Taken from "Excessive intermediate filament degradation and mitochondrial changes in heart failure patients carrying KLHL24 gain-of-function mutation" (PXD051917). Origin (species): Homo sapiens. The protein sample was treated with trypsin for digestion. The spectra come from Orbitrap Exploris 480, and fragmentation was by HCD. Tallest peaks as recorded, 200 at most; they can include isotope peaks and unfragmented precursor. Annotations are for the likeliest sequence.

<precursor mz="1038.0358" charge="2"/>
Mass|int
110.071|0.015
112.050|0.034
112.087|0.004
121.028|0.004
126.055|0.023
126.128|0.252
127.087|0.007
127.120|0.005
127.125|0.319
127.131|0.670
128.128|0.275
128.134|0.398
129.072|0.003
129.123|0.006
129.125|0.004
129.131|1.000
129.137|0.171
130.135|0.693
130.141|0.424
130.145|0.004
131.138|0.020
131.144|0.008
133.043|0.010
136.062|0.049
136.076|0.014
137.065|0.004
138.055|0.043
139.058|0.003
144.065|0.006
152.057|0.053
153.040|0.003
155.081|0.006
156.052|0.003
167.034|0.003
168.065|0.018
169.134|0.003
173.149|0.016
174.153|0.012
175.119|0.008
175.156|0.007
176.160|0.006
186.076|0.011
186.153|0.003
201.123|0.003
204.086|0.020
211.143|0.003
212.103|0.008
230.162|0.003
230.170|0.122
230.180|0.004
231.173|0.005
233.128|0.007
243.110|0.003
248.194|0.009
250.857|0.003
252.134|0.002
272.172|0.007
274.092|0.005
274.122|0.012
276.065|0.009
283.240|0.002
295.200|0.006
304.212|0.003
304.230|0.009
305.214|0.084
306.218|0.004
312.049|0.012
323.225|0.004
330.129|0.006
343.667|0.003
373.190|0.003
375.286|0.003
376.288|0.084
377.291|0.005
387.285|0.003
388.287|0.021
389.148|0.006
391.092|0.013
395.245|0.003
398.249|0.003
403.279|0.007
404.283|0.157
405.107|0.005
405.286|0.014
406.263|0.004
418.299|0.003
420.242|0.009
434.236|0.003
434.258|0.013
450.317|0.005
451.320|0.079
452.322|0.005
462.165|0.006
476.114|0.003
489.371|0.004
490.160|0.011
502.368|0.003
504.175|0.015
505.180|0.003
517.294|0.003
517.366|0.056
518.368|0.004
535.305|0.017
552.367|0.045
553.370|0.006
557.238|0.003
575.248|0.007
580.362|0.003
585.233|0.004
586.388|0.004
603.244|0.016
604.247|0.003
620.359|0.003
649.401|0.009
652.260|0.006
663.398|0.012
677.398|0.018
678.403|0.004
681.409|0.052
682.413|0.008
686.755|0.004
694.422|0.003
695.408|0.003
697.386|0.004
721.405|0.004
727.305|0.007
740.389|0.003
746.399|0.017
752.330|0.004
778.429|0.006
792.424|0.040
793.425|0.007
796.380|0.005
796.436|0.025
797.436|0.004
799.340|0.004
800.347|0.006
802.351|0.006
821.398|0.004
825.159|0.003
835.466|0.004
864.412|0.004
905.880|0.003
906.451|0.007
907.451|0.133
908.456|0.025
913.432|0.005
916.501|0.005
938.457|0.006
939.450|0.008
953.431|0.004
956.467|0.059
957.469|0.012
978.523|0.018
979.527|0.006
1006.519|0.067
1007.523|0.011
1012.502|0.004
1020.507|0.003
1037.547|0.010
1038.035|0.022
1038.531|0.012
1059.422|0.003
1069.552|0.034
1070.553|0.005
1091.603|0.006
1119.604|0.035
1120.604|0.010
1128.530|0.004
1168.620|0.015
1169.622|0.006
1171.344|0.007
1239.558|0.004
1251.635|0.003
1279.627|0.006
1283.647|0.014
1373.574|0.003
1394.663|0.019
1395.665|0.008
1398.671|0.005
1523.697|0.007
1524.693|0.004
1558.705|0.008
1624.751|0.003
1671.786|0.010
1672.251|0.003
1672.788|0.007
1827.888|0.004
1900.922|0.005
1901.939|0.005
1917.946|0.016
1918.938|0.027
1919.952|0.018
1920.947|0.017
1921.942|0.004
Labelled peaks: 126.128 (tag reporter); 127.120 (tag reporter); 127.125 (tag reporter); 127.131 (tag reporter); 128.128 (tag reporter); 128.134 (tag reporter); 129.125 (tag reporter); 129.131 (tag reporter); 129.137 (tag reporter); 130.135 (tag reporter); 130.141 (tag reporter); 130.145 (tag reporter); 131.138 (tag reporter); 131.144 (tag reporter); 133.043 (imm. C(cam)); 274.122 (int(LC[Carbamidomethyl])); 276.065 (int(C[Carbamidomethyl]D)); 305.214 (whole tag); 306.218 (whole tag M+1); 330.129 (int(DDV)); 373.190 (int(VIC[Carbamidomethyl])); 376.288 (a1); 377.291 (a1 M+1); 389.148 (int(LC[Carbamidomethyl]D)); 391.092 (int(C[Carbamidomethyl]DD)); 404.283 (b1); 405.107 (int(C[Carbamidomethyl]DE)); 405.286 (b1 M+1); 451.320 (y1); 452.322 (y1 M+1); 489.371 (a2); 490.160 (int(C[Carbamidomethyl]DDV)); 504.175 (int(LC[Carbamidomethyl]DD)); 505.180 (int(LC[Carbamidomethyl]DD) M+1); 517.366 (b2); 518.368 (b2 M+1); 552.367 (y2); 553.370 (y2 M+1); 649.401 (a3); 663.398 (y3-H2O); 677.398 (b3); 678.403 (b3 M+1); 681.409 (y3); 682.413 (y3 M+1); 778.429 (y4-H2O); 792.424 (b4); 793.425 (b4 M+1); 796.436 (y4); 797.436 (y4 M+1); 907.451 (b5); 908.456 (b5 M+1); 938.457 (y5-H2O); 956.467 (y5); 957.469 (y5 M+1); 978.523 (a6); 979.527 (a6 M+1); 1006.519 (b6); 1007.523 (b6 M+1); 1038.035 (prec 2+); 1038.531 (prec 2+ M+1); 1069.552 (y6); 1070.553 (y6 M+1); 1091.603 (a7); 1119.604 (b7); 1120.604 (b7 M+1); 1168.620 (y7); 1169.622 (y7 M+1); 1251.635 (a8); 1279.627 (b8); 1283.647 (y8); 1394.663 (b9); 1395.665 (b9 M+1); 1398.671 (y9); 1523.697 (b10); 1524.693 (b10 M+1); 1558.705 (y10); 1624.751 (b11); 1671.786 (y11); 1672.788 (y11 M+1)
Peptide call: [TMTpro]-VLC[Carbamidomethyl]DDVIC[Carbamidomethyl]DETK[TMTpro]
Probability correct: 0.99
Mods: a TMTpro tag on the N-terminus, carbamidomethylation on C3, carbamidomethylation on C8 and a TMTpro tag on K12
Backbone bonds with an ion: 11 of 11
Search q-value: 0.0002
Source protein: Collagen alpha-1(I) chain (COL1A1, P02452)
Measured neutral mass: 2074.057 Da
Residues the ladder does not order: none